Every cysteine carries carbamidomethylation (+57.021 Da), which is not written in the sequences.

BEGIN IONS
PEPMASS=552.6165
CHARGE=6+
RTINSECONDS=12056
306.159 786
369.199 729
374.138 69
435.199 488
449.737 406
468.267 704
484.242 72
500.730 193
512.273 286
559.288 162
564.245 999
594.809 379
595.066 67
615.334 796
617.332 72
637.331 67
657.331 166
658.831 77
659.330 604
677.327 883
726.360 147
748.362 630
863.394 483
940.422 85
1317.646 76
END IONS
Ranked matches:
#1 STTLKEASEVTNKEGTLAHTLVHDALEEMR 90%
Molecular formula: C139H232N40O51S
Calculated mass: 3309.6511 Da
Mass error: +1.3 ppm
Share of listed intensity explained: 51%
Cleavages seen: 9 of 29
From protein: Biopolymer transport protein ExbB (exbB, Q88C77)
Precursor neutral mass: 3309.655 Da
Stretches of unproven order: S1-A18, T20-V22, M29-R30
Peak identities:
y2 306.159
y3 435.199
y12^3 484.242
y8^2 500.730
y4 564.245
y11^2 657.331
y5 677.327
y6 748.362
y7 863.394
y24-NH3^2 1317.646

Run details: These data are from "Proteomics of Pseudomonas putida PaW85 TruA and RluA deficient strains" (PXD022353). The sample was obtained from Pseudomonas putida KT2440. The sample: strain: PaW85 (KT2440 isogenic); material: whole cells; genotype: truA deletion; medium: M9 glucose + casamino acids; time: mid-log phase. Digestion was done with trypsin. The peptides were measured on LTQ Orbitrap XL.